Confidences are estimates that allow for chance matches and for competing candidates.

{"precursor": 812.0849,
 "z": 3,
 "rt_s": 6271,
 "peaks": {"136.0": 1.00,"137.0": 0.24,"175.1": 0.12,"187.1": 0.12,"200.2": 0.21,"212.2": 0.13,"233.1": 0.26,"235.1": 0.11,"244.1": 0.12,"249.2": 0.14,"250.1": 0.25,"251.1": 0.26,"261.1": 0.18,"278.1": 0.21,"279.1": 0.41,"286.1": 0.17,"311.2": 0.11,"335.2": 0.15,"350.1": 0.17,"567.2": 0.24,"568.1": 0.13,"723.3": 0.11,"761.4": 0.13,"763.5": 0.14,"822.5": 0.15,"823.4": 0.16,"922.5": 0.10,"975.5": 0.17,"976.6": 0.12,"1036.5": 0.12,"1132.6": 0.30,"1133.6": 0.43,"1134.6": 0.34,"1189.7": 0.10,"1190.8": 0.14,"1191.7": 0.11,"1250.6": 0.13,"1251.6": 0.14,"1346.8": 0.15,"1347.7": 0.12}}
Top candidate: YDYLDAYVADLPNVVNLHAIR
ID confidence: good
Next best: -
Calculated monoisotopic mass: 2433.2329 Da
Mass error: +0.0 ppm
Explained intensity: 41%
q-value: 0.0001
Source protein: Phosphoglucomutase, alpha-D-glucose phosphate-specific (pgm, A0QUA6)
Protein's organism: Mycolicibacterium smegmatis
Neutral mass: 2433.233 Da
Peak identities: 136.0 Imm-Y | 175.1 y1 | 251.1 a2 | 261.1 b2-H2O | 278.1 b4²⁺ | 279.1 b2 | 567.2 y10²⁺ | 723.3 y6 or b6-H2O | 822.5 y7 | 975.5 a8 | 1132.6 y10 | 1189.7 b10

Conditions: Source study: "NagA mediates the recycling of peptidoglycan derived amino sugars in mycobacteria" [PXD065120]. Species of origin: Mycolicibacterium smegmatis. Sample details: material: whole cells; medium: Middlebrook 7H9; time: mid-exponential phase (OD600 0.8); genotype: nagA deletion mutant. Enzyme used for proteolysis: trypsin. Tandem mass spectra were obtained on Orbitrap Fusion. Low-resolution MS/MS; allow 0.5 m/z on fragment masses.